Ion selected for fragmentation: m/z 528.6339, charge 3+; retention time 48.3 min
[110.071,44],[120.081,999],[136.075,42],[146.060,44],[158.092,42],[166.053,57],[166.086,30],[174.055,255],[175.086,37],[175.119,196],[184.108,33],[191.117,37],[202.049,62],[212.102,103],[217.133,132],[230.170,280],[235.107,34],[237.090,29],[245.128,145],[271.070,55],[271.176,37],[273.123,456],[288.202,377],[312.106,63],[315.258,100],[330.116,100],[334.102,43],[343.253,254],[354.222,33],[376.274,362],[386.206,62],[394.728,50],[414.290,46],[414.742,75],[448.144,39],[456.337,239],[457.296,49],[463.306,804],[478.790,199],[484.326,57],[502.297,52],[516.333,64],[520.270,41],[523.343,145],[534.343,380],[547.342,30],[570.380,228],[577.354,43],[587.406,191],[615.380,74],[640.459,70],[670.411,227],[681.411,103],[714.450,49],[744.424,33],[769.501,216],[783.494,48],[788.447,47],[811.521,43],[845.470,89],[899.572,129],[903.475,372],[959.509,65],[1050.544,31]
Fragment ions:
- imm F, 120.081
- intact tag, 230.170
- a1, 315.258
- internal W[+31.9898]D, 334.102
- b1, 343.253
- y1, 376.274
- internal NW[+31.9898]D, 448.144
- b2, 456.337
- y2, 463.306
- y3-H2O, 516.333
- y3, 534.343
- b3, 570.380
- y4, 681.411
- b4, 788.447
- b5, 903.475
- b6, 1050.544
Peptide: [+229.1629]-LINW[+31.9898]DFASK[+229.1629]
Certainty: 0.90
Modifications: a TMT 6/10/11-plex tag on the N-terminus, dioxidation on W4 and a TMT 6/10/11-plex tag on K9
Molecular formula: C68[13C]8H116N14[15N]2O20
Calculated mass: 1582.8761 Da
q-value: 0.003
Neutral mass: 1582.880 Da

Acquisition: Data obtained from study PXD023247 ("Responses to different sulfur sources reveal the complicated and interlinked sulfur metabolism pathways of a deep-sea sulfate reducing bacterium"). This one is from Oceanidesulfovibrio marinus. Experimental condition: run type: fraction series; strain: CS1; material: cells. Protease: trypsin. MS instrument: Q Exactive Plus | fragmentation: HCD.